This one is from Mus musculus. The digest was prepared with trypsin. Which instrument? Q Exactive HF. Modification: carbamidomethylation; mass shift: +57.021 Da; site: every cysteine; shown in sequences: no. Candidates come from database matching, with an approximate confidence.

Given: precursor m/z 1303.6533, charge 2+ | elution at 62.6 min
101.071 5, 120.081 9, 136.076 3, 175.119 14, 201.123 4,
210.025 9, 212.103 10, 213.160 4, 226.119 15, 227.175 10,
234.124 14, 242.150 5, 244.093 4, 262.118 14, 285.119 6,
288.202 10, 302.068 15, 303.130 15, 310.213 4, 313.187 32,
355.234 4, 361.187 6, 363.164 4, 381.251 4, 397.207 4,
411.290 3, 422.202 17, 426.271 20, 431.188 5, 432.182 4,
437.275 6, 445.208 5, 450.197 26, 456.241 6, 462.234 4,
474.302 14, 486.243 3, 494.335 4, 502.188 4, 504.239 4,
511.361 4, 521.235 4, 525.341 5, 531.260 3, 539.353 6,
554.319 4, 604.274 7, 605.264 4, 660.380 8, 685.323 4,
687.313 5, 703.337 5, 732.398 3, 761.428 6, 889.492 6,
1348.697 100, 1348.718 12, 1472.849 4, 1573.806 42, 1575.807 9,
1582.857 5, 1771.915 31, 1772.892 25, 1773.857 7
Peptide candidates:
1) STNFVTANPTPQPGGTFQTWSVLR | fairly high
Modifications: none | Precursor error: -0.2 ppm | Share of listed intensity explained: 60% | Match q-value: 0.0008 | Protein match: Immunoglobulin heavy constant delta (Ighd, A0A0A6YW14) | Protein's organism: Mus musculus | Residues the ladder does not order: S1-N3, V5-N8, P9-T10, P11-Q12, P13-F17, S21-V22
Assignments: 101.071 -> immonium Q, 120.081 -> immonium F, 175.119 -> y1, 201.123 -> internal-VT, 212.103 -> internal-NP, 213.160 -> internal-VL, 226.119 -> internal-PQ, 234.124 -> internal-NF-CO, 262.118 -> internal-NF, 285.119 -> b3-H2O, 288.202 -> y2, 303.130 -> b3, 361.187 -> internal-NFV, 363.164 -> internal-TNF, 422.202 -> a4, 432.182 -> b4-H2O, 450.197 -> b4, 462.234 -> internal-TNFV, 474.302 -> y4, 531.260 -> b5-H2O, 660.380 -> y5, 703.337 -> b7-H2O, 761.428 -> y6, 889.492 -> y7, 1348.697 -> y12, 1573.806 -> y14, 1771.915 -> y16